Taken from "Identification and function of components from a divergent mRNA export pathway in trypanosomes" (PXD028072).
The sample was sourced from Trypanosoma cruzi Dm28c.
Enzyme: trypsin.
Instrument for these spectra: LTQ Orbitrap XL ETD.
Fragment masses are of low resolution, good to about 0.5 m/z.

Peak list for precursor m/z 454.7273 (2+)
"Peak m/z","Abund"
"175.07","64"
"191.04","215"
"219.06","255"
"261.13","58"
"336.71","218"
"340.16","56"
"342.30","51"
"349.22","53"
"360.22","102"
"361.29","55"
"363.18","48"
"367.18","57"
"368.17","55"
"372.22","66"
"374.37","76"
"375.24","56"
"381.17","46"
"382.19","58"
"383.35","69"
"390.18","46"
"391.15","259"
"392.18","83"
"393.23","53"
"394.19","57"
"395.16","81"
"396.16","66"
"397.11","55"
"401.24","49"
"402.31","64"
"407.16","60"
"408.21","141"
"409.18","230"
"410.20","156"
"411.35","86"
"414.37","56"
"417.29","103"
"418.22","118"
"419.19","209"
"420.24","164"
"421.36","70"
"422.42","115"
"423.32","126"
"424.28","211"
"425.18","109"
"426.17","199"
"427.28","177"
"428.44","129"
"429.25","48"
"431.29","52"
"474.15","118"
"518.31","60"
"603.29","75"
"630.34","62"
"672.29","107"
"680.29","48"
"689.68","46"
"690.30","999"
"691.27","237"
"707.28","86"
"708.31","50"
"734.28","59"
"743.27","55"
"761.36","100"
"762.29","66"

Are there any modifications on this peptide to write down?
Modifications to report: none.

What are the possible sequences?
FASENVNK, probability 0.99

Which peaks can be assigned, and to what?
261.13 (y2+), 360.22 (y3+), 474.15 (y4+), 603.29 (y5+), 690.30 (y6+), 761.36 (y7+), 381.17 (y7++), 219.06 (b2+), 672.29 (y6-H2O+), 743.27 (y7-H2O+), 630.34 (b6-H2O+), 191.04 (a2+), 407.16 (a4+), 734.28 (a7+), 691.27 (y6+ isotope)

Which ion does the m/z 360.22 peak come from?
Identity of m/z 360.22: y3+ - the last 3 residues (VNK), charge 1+.

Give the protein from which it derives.
Putative ras-related protein RAB1A (C3747_15g213, A0A2V2XC09), residues 109 to 116 (shared; other genes: 1).

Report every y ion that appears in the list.
y2, y3, y4, y5, y6 and y7.

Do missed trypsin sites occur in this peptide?
The peptide contains none.